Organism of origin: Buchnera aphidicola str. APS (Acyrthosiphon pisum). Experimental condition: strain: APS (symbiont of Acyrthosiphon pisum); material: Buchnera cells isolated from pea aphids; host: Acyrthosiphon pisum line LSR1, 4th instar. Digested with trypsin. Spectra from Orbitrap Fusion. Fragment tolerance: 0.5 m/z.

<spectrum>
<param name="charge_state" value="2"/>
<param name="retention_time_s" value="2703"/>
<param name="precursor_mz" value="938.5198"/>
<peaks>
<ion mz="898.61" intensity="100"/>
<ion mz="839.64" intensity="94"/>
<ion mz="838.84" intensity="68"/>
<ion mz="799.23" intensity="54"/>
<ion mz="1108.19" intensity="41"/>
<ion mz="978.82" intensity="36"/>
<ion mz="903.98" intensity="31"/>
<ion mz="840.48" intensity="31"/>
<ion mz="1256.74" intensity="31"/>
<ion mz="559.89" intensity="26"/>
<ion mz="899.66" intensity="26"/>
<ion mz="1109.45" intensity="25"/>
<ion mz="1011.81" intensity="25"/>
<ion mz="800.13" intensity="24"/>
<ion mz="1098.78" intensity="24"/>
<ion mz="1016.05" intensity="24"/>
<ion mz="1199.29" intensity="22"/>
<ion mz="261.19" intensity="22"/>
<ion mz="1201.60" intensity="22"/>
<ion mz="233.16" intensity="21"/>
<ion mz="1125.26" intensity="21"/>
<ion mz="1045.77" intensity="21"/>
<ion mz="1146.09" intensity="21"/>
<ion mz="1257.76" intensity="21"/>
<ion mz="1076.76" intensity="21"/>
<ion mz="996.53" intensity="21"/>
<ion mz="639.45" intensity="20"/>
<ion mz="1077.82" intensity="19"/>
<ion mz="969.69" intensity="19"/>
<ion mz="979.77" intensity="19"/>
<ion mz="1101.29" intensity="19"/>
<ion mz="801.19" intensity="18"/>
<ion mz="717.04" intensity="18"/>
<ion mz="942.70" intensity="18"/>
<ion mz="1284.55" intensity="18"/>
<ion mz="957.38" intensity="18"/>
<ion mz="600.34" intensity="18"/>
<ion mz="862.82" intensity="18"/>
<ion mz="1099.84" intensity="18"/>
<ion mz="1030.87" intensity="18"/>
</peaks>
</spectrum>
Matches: {"IFTEEGTSIPVTVIELK": "90%"}
Modified residues: none; Molecular formula: C86H142N18O28; Calculated mass: 1875.0241 Da; Intensity explained: 25%; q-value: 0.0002; Neutral mass: 1875.025 Da
Explained peaks: 898.61 y8, 1011.81 y9, 1098.78 y10, 600.34 y11^2, 1256.74 y12, 261.19 b2, 233.16 a2, 899.66 y8 iso1, 1099.84 y10 iso1